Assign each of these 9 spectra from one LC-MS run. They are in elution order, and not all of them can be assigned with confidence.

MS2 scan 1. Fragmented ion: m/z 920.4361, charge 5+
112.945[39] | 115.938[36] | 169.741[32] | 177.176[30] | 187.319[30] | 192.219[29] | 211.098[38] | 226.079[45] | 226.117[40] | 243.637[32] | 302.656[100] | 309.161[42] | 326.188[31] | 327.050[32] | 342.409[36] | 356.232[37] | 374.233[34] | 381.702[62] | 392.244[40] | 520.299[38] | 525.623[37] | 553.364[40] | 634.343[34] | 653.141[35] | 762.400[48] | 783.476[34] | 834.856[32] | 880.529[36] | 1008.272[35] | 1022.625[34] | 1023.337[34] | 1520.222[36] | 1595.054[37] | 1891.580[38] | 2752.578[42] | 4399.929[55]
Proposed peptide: [+304.2071]-SQNQVTIPSQDQEHGHK[+304.2071]ENK[+304.2071]M[+15.9949]SY[+79.9663]QSSSTEER
Assignment confidence: 25%
Other contenders: [+304.2071]-SQNQVT[+79.9663]IPSQDQEHGHK[+304.2071]ENK[+304.2071]M[+15.9949]SYQSSSTEER, probability 15%
Fragment matches under the best match:
112.945[39] "none" | 115.938[36] "none" | 169.741[32] "none" | 177.176[30] "none" | 187.319[30] "none" | 192.219[29] "none" | 211.098[38] "none" | 226.079[45] "none" | 226.117[40] "none" | 243.637[32] "none" | 302.656[100] "none" | 309.161[42] "none" | 326.188[31] "none" | 327.050[32] "none" | 342.409[36] "none" | 356.232[37] "none" | 374.233[34] "none" | 381.702[62] "none" | 392.244[40] "b1" | 520.299[38] "b2" | 525.623[37] "none" | 553.364[40] "none" | 634.343[34] "b3" | 653.141[35] "none" | 762.400[48] "b4" | 783.476[34] "none" | 834.856[32] "none" | 880.529[36] "none" | 1008.272[35] "none" | 1022.625[34] "none" | 1023.337[34] "none" | 1520.222[36] "none" | 1595.054[37] "none" | 1891.580[38] "none" | 2752.578[42] "none" | 4399.929[55] "none"

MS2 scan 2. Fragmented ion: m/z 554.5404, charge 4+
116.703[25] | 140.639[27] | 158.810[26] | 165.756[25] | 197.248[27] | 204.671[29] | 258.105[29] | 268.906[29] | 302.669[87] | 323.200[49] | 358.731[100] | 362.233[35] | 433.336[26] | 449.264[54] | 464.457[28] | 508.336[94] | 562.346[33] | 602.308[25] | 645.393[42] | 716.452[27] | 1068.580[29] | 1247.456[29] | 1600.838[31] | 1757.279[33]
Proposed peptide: [+304.2071]-GSIS[+79.9663]IQTEEQIHGK[+304.2071]
Assignment confidence: 70%
Other contenders: [+304.2071]-GSISIQT[+79.9663]EEQIHGK[+304.2071], probability 20%
From protein: Semenogelin-2 (SEMG2, Q02383)
Fragment matches under the best match:
116.703[25] "none" | 140.639[27] "none" | 158.810[26] "none" | 165.756[25] "none" | 197.248[27] "none" | 204.671[29] "none" | 258.105[29] "none" | 268.906[29] "none" | 302.669[87] "none" | 323.200[49] "y3²⁺" | 358.731[100] "none" | 362.233[35] "b1" | 433.336[26] "none" | 449.264[54] "b2" | 464.457[28] "none" | 508.336[94] "y2" | 562.346[33] "b3" | 602.308[25] "none" | 645.393[42] "y3" | 716.452[27] "none" | 1068.580[29] "none" | 1247.456[29] "none" | 1600.838[31] "none" | 1757.279[33] "none"

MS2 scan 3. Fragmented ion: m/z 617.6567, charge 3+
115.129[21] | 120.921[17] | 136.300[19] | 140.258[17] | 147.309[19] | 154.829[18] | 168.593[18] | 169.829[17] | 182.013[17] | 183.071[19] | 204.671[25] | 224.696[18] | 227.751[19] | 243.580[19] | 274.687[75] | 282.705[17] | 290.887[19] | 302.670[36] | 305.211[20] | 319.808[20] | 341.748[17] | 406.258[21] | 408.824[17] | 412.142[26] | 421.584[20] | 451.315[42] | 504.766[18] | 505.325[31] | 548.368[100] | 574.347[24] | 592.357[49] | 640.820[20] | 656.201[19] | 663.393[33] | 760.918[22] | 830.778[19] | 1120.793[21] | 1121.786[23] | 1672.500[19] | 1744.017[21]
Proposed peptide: [+304.2071]-TVSAS[+79.9663]STGDLPK[+304.2071]
Assignment confidence: 45%
Other contenders: [+304.2071]-TVSASS[+79.9663]TGDLPK[+304.2071], probability 35%; [+304.2071]-TVSASST[+79.9663]GDLPK[+304.2071], probability 20%
From protein: SRSF protein kinase 2 (SRPK2, P78362)
Fragment matches under the best match:
115.129[21] "none" | 120.921[17] "none" | 136.300[19] "none" | 140.258[17] "none" | 147.309[19] "none" | 154.829[18] "none" | 168.593[18] "none" | 169.829[17] "none" | 182.013[17] "none" | 183.071[19] "none" | 204.671[25] "none" | 224.696[18] "none" | 227.751[19] "none" | 243.580[19] "none" | 274.687[75] "y2²⁺" | 282.705[17] "none" | 290.887[19] "none" | 302.670[36] "none" | 305.211[20] "tag ion" | 319.808[20] "none" | 341.748[17] "none" | 406.258[21] "b1" | 408.824[17] "none" | 412.142[26] "none" | 421.584[20] "none" | 451.315[42] "y1" | 504.766[18] "none" | 505.325[31] "b2" | 548.368[100] "y2" | 574.347[24] "b3-H2O" | 592.357[49] "b3" | 640.820[20] "none" | 656.201[19] "none" | 663.393[33] "b4" | 760.918[22] "none" | 830.778[19] "none" | 1120.793[21] "none" | 1121.786[23] "none" | 1672.500[19] "none" | 1744.017[21] "none"

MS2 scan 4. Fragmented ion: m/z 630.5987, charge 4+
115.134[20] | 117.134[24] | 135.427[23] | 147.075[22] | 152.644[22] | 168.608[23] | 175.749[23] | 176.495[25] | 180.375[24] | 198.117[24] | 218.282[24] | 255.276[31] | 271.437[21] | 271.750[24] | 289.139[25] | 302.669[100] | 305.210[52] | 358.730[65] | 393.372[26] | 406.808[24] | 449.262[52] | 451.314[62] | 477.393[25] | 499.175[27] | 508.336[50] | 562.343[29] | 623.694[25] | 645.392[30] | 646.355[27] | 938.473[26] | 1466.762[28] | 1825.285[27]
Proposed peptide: [+304.2071]-GSIS[+79.9663]IQTEEK[+304.2071]IHGK[+304.2071]
Assignment confidence: 70%
Other contenders: [+304.2071]-GSISIQT[+79.9663]EEK[+304.2071]IHGK[+304.2071], probability 20%
From protein: Semenogelin-2 (SEMG2, Q02383)
Fragment matches under the best match:
115.134[20] "none" | 117.134[24] "none" | 135.427[23] "none" | 147.075[22] "none" | 152.644[22] "none" | 168.608[23] "none" | 175.749[23] "none" | 176.495[25] "none" | 180.375[24] "none" | 198.117[24] "none" | 218.282[24] "none" | 255.276[31] "none" | 271.437[21] "none" | 271.750[24] "none" | 289.139[25] "none" | 302.669[100] "none" | 305.210[52] "tag ion" | 358.730[65] "none" | 393.372[26] "none" | 406.808[24] "none" | 449.262[52] "b2" | 451.314[62] "y1" | 477.393[25] "none" | 499.175[27] "none" | 508.336[50] "y2" | 562.343[29] "b3" | 623.694[25] "none" | 645.392[30] "y3" | 646.355[27] "none" | 938.473[26] "none" | 1466.762[28] "none" | 1825.285[27] "none"

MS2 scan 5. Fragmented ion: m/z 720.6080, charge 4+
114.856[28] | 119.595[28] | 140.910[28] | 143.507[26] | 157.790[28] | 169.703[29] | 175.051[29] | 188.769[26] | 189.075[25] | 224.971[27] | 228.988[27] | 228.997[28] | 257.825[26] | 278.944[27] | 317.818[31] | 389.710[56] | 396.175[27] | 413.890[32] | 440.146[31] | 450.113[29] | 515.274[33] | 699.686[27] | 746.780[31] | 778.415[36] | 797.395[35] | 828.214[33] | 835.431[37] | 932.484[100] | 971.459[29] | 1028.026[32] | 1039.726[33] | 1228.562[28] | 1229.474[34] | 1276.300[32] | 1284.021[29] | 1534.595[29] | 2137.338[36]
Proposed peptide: [+304.2071]-AADRLPNLSS[+79.9663]PSAEGPPGPPSGPAPR
Assignment confidence: 45%
Other contenders: [+304.2071]-AADRLPNLS[+79.9663]SPSAEGPPGPPSGPAPR, probability 10%; [+304.2071]-AADRLPNLSSPS[+79.9663]AEGPPGPPSGPAPR, probability 5%
Fragment matches under the best match:
114.856[28] "none" | 119.595[28] "none" | 140.910[28] "none" | 143.507[26] "none" | 157.790[28] "none" | 169.703[29] "none" | 175.051[29] "none" | 188.769[26] "none" | 189.075[25] "none" | 224.971[27] "none" | 228.988[27] "none" | 228.997[28] "none" | 257.825[26] "none" | 278.944[27] "none" | 317.818[31] "none" | 389.710[56] "y8²⁺" | 396.175[27] "none" | 413.890[32] "none" | 440.146[31] "none" | 450.113[29] "none" | 515.274[33] "y11²⁺" | 699.686[27] "none" | 746.780[31] "none" | 778.415[36] "y8" | 797.395[35] "b12²⁺" | 828.214[33] "none" | 835.431[37] "y9" | 932.484[100] "y10" | 971.459[29] "none" | 1028.026[32] "none" | 1039.726[33] "none" | 1228.562[28] "none" | 1229.474[34] "none" | 1276.300[32] "none" | 1284.021[29] "none" | 1534.595[29] "none" | 2137.338[36] "none"

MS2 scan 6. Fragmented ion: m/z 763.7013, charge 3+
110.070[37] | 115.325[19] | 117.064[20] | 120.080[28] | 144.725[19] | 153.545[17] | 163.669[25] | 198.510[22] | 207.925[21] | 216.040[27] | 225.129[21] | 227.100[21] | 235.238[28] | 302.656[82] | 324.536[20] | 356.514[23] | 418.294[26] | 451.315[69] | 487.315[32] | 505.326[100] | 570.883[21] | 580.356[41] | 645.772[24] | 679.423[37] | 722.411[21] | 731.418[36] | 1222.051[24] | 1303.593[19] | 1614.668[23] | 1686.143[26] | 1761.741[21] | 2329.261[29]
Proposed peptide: [+304.2071]-LSPEQC[+57.0215]S[+79.9663]NFYVEK[+304.2071]
Assignment confidence: 70%
Other contenders: [+304.2071]-LSPEQC[+57.0215]SNFY[+79.9663]VEK[+304.2071], probability 25%
From protein: Nucleoside diphosphate kinase homolog 5 (NME5, P56597)
Fragment matches under the best match:
110.070[37] "none" | 115.325[19] "none" | 117.064[20] "none" | 120.080[28] "imm. F" | 144.725[19] "none" | 153.545[17] "none" | 163.669[25] "none" | 198.510[22] "none" | 207.925[21] "none" | 216.040[27] "none" | 225.129[21] "none" | 227.100[21] "none" | 235.238[28] "none" | 302.656[82] "none" | 324.536[20] "none" | 356.514[23] "none" | 418.294[26] "b1" | 451.315[69] "y1" | 487.315[32] "b2-H2O" | 505.326[100] "b2" | 570.883[21] "none" | 580.356[41] "y2" | 645.772[24] "none" | 679.423[37] "y3" | 722.411[21] "none" | 731.418[36] "b4" | 1222.051[24] "none" | 1303.593[19] "none" | 1614.668[23] "none" | 1686.143[26] "none" | 1761.741[21] "none" | 2329.261[29] "none"

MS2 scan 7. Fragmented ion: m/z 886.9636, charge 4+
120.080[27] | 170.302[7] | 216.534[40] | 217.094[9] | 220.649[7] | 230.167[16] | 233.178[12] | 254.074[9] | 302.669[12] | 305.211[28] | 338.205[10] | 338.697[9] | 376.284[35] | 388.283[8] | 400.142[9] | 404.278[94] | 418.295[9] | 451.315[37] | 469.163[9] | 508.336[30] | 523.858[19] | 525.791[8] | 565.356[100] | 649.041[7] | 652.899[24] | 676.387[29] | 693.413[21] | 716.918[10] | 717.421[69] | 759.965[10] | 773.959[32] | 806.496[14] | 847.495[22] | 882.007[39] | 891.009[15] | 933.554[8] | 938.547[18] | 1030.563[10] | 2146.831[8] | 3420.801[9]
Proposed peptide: [+304.2071]-VPLK[+304.2071]EEEIFS[+79.9663]LFNSSDTNLQGGK[+304.2071]
Assignment confidence: 60%
Other contenders: [+304.2071]-VPLK[+304.2071]EEEIFSLFNS[+79.9663]SDTNLQGGK[+304.2071], probability 15%; [+304.2071]-VPLK[+304.2071]EEEIFSLFNSS[+79.9663]DTNLQGGK[+304.2071], probability 15%; [+304.2071]-VPLK[+304.2071]EEEIFSLFNSSDT[+79.9663]NLQGGK[+304.2071], probability 5%
From protein: Testis anion transporter 1 (SLC26A8, Q96RN1)
Fragment matches under the best match:
120.080[27] "imm. F" | 170.302[7] "none" | 216.534[40] "none" | 217.094[9] "none" | 220.649[7] "none" | 230.167[16] "none" | 233.178[12] "none" | 254.074[9] "none" | 302.669[12] "none" | 305.211[28] "tag ion" | 338.205[10] "none" | 338.697[9] "y4-NH3²⁺" | 376.284[35] "a1" | 388.283[8] "none" | 400.142[9] "none" | 404.278[94] "b1" | 418.295[9] "none" | 451.315[37] "y1" | 469.163[9] "none" | 508.336[30] "y2" | 523.858[19] "b4²⁺" | 525.791[8] "none" | 565.356[100] "y3" | 649.041[7] "none" | 652.899[24] "b6²⁺" | 676.387[29] "y4-NH3" | 693.413[21] "y4" | 716.918[10] "none" | 717.421[69] "b7²⁺" | 759.965[10] "none" | 773.959[32] "b8²⁺" | 806.496[14] "y5" | 847.495[22] "b9²⁺" | 882.007[39] "b10-H3PO4²⁺" | 891.009[15] "none" | 933.554[8] "none" | 938.547[18] "b11-H3PO4²⁺" | 1030.563[10] "internal PLK[+304.2071]EEE" | 2146.831[8] "none" | 3420.801[9] "none"

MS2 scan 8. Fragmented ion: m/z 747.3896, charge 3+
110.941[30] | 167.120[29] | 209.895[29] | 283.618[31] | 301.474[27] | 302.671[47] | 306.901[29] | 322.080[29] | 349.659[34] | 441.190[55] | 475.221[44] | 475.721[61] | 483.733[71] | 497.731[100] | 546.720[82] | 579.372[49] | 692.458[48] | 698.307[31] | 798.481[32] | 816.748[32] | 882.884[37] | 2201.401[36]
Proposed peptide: [+304.2071]-M[+15.9949]DMS[+79.9663]NIVLMLIQK[+304.2071]
Assignment confidence: 55%
Other contenders: [+304.2071]-MDM[+15.9949]S[+79.9663]NIVLMLIQK[+304.2071], probability 35%
From protein: A-kinase anchor protein 4 (AKAP4, Q5JQC9)
Fragment matches under the best match:
110.941[30] "none" | 167.120[29] "none" | 209.895[29] "none" | 283.618[31] "none" | 301.474[27] "none" | 302.671[47] "none" | 306.901[29] "none" | 322.080[29] "none" | 349.659[34] "none" | 441.190[55] "none" | 475.221[44] "none" | 475.721[61] "none" | 483.733[71] "none" | 497.731[100] "none" | 546.720[82] "none" | 579.372[49] "y2" | 692.458[48] "y3" | 698.307[31] "b3" | 798.481[32] "none" | 816.748[32] "none" | 882.884[37] "none" | 2201.401[36] "none"

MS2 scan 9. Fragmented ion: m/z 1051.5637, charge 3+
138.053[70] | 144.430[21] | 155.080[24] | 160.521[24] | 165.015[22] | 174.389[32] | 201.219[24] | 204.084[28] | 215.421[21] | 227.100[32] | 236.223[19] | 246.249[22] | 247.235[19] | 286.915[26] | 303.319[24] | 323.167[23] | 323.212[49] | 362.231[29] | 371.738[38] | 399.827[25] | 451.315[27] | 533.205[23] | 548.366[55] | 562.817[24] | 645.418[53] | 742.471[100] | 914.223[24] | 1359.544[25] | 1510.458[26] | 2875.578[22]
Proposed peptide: [+304.2071]-GIPLATGDTS[+79.9663]PEPELLPGAPLPPPK[+304.2071]
Assignment confidence: 30%
Other contenders: [+304.2071]-GIPLAT[+79.9663]GDTSPEPELLPGAPLPPPK[+304.2071], probability 20%; [+304.2071]-GIPLATGDT[+79.9663]SPEPELLPGAPLPPPK[+304.2071], probability 10%
Fragment matches under the best match:
138.053[70] "none" | 144.430[21] "none" | 155.080[24] "none" | 160.521[24] "none" | 165.015[22] "none" | 174.389[32] "none" | 201.219[24] "none" | 204.084[28] "none" | 215.421[21] "none" | 227.100[32] "none" | 236.223[19] "none" | 246.249[22] "none" | 247.235[19] "none" | 286.915[26] "none" | 303.319[24] "none" | 323.167[23] "internal PGAP" | 323.212[49] "y3²⁺" | 362.231[29] "b1" | 371.738[38] "y4²⁺" | 399.827[25] "none" | 451.315[27] "y1" | 533.205[23] "none" | 548.366[55] "y2" | 562.817[24] "none" | 645.418[53] "y3" | 742.471[100] "y4" | 914.223[24] "none" | 1359.544[25] "none" | 1510.458[26] "none" | 2875.578[22] "none"

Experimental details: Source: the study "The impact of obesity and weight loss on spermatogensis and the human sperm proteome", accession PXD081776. Sample: Homo sapiens. The protein sample was treated with trypsin for digestion. The instrument was Q Exactive, and the fragmentation method was HCD.